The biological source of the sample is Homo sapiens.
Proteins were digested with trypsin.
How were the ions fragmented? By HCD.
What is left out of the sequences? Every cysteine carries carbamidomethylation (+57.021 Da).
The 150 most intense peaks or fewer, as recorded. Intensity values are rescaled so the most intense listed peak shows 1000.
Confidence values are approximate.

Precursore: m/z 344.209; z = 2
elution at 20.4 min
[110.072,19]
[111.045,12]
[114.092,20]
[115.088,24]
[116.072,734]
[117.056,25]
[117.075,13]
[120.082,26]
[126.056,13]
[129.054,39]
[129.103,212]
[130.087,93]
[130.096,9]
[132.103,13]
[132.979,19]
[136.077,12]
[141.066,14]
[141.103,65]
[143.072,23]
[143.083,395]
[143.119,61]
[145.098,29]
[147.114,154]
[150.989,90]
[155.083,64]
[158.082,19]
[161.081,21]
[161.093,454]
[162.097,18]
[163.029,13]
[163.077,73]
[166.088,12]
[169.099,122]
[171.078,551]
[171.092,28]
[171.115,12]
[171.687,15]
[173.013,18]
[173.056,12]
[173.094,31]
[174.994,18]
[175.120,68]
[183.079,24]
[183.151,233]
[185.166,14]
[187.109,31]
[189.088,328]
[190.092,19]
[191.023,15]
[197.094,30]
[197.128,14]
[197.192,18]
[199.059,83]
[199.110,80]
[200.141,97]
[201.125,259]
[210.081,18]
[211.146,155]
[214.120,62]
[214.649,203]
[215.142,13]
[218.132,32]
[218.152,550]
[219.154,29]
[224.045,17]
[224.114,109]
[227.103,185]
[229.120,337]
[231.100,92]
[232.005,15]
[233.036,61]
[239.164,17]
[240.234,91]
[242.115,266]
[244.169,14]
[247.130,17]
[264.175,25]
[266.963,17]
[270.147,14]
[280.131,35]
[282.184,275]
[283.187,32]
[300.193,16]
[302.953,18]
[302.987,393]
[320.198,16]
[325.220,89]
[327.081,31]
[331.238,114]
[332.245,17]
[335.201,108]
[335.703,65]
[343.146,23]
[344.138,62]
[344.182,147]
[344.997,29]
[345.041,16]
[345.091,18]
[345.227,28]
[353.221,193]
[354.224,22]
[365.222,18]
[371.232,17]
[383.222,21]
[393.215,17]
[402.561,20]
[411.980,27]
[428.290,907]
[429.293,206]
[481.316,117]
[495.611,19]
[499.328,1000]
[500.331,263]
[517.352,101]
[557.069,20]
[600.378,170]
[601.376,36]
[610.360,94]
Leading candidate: STAPIAK, high
PTMs: none
Molecular formula: C30H54N8O10
Monoisotopic mass: 686.3963 Da
Bonds covered: 6 of 6
Measured neutral mass: 686.403 Da
Order not fixed by the main ion series: none
Peaks accounted for: 147.114 = y1, 218.152 = y2, 331.238 = y3, 428.290 = y4, 214.649 = y4²⁺, 499.328 = y5, 600.378 = y6, 189.088 = b2, 129.103 = y1-H2O, 130.087 = y1-NH3, 200.141 = y2-H2O, 201.125 = y2-NH3, 171.078 = b2-H2O, 242.115 = b3-H2O, 161.093 = a2, 335.201 = p-H2O²⁺, 141.103 = int AP-CO, 145.098 = int TA-CO, 155.083 = int TA-H2O, 169.099 = int AP, 173.094 = int TA, 183.151 = int PI-CO, 211.146 = int PI, 270.147 = int TAP, 282.184 = int API, 353.221 = int APIA, 162.097 = a2 iso1, 190.092 = b2 iso1, 219.154 = y2 iso1, 283.187 = int API iso1, 335.703 = p-H2O²⁺ iso1, 354.224 = int APIA iso1, 429.293 = y4 iso1, 500.331 = y5 iso1, 601.376 = y6 iso1